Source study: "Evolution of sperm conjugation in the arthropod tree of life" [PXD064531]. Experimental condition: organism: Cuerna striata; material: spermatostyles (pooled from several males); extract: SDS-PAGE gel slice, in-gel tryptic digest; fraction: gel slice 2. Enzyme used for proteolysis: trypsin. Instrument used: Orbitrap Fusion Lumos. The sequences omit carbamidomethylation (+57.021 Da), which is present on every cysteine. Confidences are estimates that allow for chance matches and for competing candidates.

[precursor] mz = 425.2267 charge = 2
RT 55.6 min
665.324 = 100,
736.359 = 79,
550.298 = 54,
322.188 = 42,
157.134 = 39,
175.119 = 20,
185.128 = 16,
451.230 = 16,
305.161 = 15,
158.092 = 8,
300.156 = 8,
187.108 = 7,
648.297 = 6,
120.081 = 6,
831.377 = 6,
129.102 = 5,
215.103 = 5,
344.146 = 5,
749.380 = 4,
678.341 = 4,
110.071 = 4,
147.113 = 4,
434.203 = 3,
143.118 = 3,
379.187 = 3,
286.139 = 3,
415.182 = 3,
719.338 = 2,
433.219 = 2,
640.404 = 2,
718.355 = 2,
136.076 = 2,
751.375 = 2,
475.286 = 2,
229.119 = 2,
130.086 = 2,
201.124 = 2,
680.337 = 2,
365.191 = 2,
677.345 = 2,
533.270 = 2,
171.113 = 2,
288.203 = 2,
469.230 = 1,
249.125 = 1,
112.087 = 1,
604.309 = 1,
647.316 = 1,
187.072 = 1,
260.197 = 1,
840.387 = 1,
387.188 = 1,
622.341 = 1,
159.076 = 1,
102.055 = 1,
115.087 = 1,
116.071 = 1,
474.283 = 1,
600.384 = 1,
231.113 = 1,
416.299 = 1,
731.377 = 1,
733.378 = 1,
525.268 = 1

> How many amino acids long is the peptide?
Residues: 7.

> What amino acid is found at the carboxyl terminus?
Arginine, written R.

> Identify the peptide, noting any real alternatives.
LADVEFR - 0.99

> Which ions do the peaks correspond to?
175.12: y(1), 322.19: y(2), 451.23: y(3), 550.30: y(4), 665.32: y(5), 736.36: y(6), 185.13: b(2), 300.16: b(3), 158.09: y(1)-NH3, 305.16: y(2)-NH3, 433.22: y(3)-H2O, 434.20: y(3)-NH3, 533.27: y(4)-NH3, 647.32: y(5)-H2O, 648.30: y(5)-NH3, 718.36: y(6)-H2O, 719.34: y(6)-NH3, 157.13: a(2), 159.08: internal-AD-CO, 187.07: internal-AD, 187.11: internal-DV-CO, 201.12: internal-VE-CO, 215.10: internal-DV, 229.12: internal-VE, 286.14: internal-ADV, 344.15: internal-DVE, 415.18: internal-ADVE, 102.06: imm. E, 112.09: imm. R-NH3, 120.08: imm. F

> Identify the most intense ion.
The ion y(5) gives the peak at m/z 665.324; it corresponds to the last 5 residues (DVEFR), charge 1+.

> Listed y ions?
y1, y2, y3, y4, y5 and y6.